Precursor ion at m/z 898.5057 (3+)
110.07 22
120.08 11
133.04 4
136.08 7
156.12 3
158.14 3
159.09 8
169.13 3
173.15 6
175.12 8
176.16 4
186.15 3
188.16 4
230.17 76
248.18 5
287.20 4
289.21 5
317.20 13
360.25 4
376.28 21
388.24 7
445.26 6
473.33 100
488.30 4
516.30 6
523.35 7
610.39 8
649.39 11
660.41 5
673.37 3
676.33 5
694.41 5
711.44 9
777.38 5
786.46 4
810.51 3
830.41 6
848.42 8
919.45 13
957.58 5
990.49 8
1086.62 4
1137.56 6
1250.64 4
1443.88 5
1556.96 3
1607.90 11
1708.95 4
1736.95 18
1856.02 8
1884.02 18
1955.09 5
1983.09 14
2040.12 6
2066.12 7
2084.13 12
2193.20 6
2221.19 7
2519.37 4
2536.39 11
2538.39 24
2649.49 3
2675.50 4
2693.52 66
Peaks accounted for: y1 (376.28), y2 (473.33), y3 (610.39), y4 (711.44), y5 (810.51), y6 (957.58), y7 (1086.62), y8 (1443.88), y9 (1556.96), b1 (317.20), b2 (388.24), b3 (445.26), b4 (516.30), b5 (676.33), b6 (777.38), b7 (848.42), b8 (919.45), b9 (990.49), b10 (1137.56), b11 (1250.64), b12 (1607.90), b13 (1736.95), b14 (1884.02), b15 (1983.09), b16 (2084.13), b17 (2221.19), y4-NH3 (694.41), b7-H2O (830.41), b16-H2O (2066.12), a1 (289.21), a2 (360.25), a4 (488.30), a13 (1708.95), a14 (1856.02), a15 (1955.09), a17 (2193.20), prec (2693.52), imm(H) (110.07), imm(F) (120.08), imm(C(cam)) (133.04), cleaved tag (230.17)
First choice: [TMT6plex]-SAGAC[Carbamidomethyl]TAAAFLK[TMT6plex]EFVTHPK[TMT6plex] (0.99)
Theoretical neutral mass: 2692.4979 Da; Precursor error: -1.0 ppm; Intensity explained: 80%; Backbone bonds with an ion: 18 of 18; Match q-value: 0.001; Observed mass: 2692.495 Da; Stretches of unproven order: none

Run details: Sampled organism(s): Homo sapiens. Experimental condition: strain: iPSC line with NKX2-1 GFP and SFTPC tdTomato reporters; material: iPSC-derived alveolar epithelial type 2 cells; genotype: doxycycline-inducible KRAS G12D in AAVS1; extract: whole proteome; tmt mix: doxycycline vs vehicle. Proteolytic enzyme: trypsin. MS/MS acquired on Q Exactive HF-X. Peaks come from MaxQuant's processed lists, in which most multiply charged fragments are given as 1+.